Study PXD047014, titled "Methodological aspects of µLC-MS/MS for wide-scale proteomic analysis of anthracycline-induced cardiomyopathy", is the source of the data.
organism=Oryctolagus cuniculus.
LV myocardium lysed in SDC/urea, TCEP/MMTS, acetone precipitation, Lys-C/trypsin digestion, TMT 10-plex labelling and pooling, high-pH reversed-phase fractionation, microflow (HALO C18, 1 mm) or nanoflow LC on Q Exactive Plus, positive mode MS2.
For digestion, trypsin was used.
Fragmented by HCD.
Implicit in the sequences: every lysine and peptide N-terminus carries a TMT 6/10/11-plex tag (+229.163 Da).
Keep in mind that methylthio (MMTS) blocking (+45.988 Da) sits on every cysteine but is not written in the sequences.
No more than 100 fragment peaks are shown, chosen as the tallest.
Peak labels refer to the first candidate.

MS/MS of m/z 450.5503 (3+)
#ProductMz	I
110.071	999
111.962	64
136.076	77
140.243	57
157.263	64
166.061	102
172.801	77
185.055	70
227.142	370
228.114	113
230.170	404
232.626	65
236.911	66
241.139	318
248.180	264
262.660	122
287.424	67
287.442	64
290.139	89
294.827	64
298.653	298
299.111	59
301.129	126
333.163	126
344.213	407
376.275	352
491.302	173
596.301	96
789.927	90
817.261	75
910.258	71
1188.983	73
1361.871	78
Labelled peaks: y1+ +K = 376.275, y2+ +D = 491.302, b1+ +N = 344.213, b2++ +H = 241.139, b3+ +D = 596.301, b3++ = 298.653, b2-NH3++ = 232.626, b3-NH3++ = 290.139, H immonium = 110.071, cleaved tag = 230.170
Peptide candidates:
1) NHDNCDK [fairly confident]
Elemental formula: C48[13C]8H90N14[15N]2O18S2
Calculated monoisotopic mass: 1348.6270 Da
Precursor mass error: +1.6 ppm
From protein: Syntaxin-binding protein 3 (STXBP3, G1SIS2)
Protein positions: 398-404
Organism: Oryctolagus cuniculus
Order not fixed by the main ion series: N4-C5